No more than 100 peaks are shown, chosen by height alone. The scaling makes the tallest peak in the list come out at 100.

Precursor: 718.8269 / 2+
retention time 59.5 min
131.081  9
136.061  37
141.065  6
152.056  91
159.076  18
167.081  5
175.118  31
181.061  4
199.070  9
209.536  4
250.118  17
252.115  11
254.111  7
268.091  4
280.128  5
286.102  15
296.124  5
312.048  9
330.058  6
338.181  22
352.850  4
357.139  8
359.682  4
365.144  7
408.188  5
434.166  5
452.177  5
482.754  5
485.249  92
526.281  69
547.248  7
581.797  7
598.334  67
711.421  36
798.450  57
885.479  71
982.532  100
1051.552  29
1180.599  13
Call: ASES[+79.9663]PSSLIFYR
Conf.: 0.99
Other candidates: none
Theoretical neutral mass: 1435.6385 Da; Error: +0.5 ppm; Intensity explained: 69%; Bonds covered: 9 of 11; Protein: FYVE, RhoGEF and PH domain-containing protein 5 (FGD5, Q6ZNL6); Residues: 715-726; Protein's organism: Homo sapiens; Precursor neutral mass: 1435.639 Da; Residues the ladder does not order: A1-S2, E3-S4
Peak identities: 131.08 a2 | 141.07 b2-H2O | 159.08 b2 | 175.12 y1 | 338.18 y2 | 357.14 b4-H3PO4 | 485.25 y3 | 526.28 y9-H3PO4^2+ | 598.33 y4 | 711.42 y5 | 798.45 y6 | 885.48 y7 | 982.53 y8 | 1051.55 y9-H3PO4 | 1180.60 y10-H3PO4

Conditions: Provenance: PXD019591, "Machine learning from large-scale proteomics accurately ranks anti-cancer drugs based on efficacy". The sample originates from Homo sapiens. The sample: material: cancer cell line. Enzymatic digestion was performed using trypsin. Recorded on Q Exactive Plus.